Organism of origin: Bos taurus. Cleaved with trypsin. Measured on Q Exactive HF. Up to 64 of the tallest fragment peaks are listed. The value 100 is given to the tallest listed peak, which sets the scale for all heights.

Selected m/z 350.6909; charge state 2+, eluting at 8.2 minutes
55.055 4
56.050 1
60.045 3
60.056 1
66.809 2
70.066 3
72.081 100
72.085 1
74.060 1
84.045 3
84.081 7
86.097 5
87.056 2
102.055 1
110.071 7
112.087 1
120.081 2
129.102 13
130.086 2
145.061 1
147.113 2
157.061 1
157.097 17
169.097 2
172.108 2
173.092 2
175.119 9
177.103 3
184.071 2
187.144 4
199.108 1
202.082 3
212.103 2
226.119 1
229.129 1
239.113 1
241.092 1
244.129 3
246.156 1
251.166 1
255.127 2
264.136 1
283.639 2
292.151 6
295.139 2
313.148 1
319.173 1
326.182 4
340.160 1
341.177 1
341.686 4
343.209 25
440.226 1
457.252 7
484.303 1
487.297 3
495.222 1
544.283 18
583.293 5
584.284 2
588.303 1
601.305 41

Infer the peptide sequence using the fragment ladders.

Given a precursor m/z of 350.6909 and a charge of 2+, the neutral mass equals 699.367 Da.

Take water plus a proton (19.018) as the start and read the y series from the C-terminus:
y1 175.119: +156.101 = R
y2 246.156: +71.037 = A
y3 343.209: +97.053 = P
y4 457.252: +114.043 = N
y5 544.283: +87.031 = S
y6 601.305: +57.022 = G
Final y -> MH+: 99.07 = V

b ions, from the N-terminus, starting at a proton (1.007):
b? 157.097: +156.090 = a mass that would fit R, or G + V
b? 244.129: +87.032 = S

The matching peptide is VGSNPAR; 699.366 Da is its calculated mass.

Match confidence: firm, 99%
Peak identities:
72.081  Imm-V
601.305  y6
343.209  y3
544.283  y5
157.097  b2
129.102  a2
175.119  y1
457.252  y4
292.151  y6-H2O++
583.293  y6-H2O
326.182  y3-NH3
341.686  prec-H2O++
244.129  b3
202.082  internal SN
60.045  Imm-S
70.066  Imm-P
212.103  internal NP
87.056  Imm-N
584.284  y6-NH3
169.097  internal PA
184.071  internal SN-H2O
112.087  Imm-R-NH3
145.061  internal GS
226.119  b3-H2O
440.226  y4-NH3
246.156  y2
340.160  b4-H2O
264.136  y5-NH3++
229.129  y4++